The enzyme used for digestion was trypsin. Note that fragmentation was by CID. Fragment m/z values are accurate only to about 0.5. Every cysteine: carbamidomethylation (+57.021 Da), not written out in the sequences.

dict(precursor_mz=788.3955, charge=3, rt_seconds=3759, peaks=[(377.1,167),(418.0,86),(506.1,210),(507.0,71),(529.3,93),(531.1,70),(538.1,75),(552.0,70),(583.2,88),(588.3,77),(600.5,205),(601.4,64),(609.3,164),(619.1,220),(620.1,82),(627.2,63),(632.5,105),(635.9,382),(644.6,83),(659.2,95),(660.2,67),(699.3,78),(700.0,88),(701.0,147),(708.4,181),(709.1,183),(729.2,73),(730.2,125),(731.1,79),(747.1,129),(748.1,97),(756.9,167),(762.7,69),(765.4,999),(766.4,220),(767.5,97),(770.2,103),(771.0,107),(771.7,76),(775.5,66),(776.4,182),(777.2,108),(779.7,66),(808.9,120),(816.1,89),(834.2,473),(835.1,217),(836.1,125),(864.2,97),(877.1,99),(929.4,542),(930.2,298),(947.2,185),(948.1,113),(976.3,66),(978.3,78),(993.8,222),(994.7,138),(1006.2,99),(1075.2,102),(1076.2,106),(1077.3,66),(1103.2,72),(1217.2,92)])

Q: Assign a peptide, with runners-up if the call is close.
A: [Gln->pyro-Glu]-QLLLHPESDNSAQLSQIETEK
Assignment confidence: 99%

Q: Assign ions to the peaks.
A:
377.1,y3
506.1,y4
507.0,y4 isotope
538.1,y9(2+)
588.3,b5
609.3,b11(2+)
619.1,y5
620.1,y5 isotope
635.9,b12-18(2+)
644.6,b12(2+)
709.1,b13(2+)
729.2,y6-18
730.2,y6-17
747.1,y6
765.4,b14(2+)
775.5,y14(2+)
808.9,b15(2+)
834.2,y7
835.1,y7 isotope
929.4,b17(2+)
947.2,y8
948.1,y8 isotope
993.8,b18(2+)
1075.2,y9
1217.2,b11

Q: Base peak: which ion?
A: m/z 765.4 is b14(2+): the first 14 residues (QLLLHPESDNSAQL), charge 2+.

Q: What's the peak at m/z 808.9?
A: Ion b15(2+) is the peak at m/z 808.9: the first 15 residues (QLLLHPESDNSAQLS), charge 2+.

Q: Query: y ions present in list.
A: y3, y4, y5, y6, y7, y8, y9 and y14.

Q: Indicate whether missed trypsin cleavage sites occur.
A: Missed sites: 0.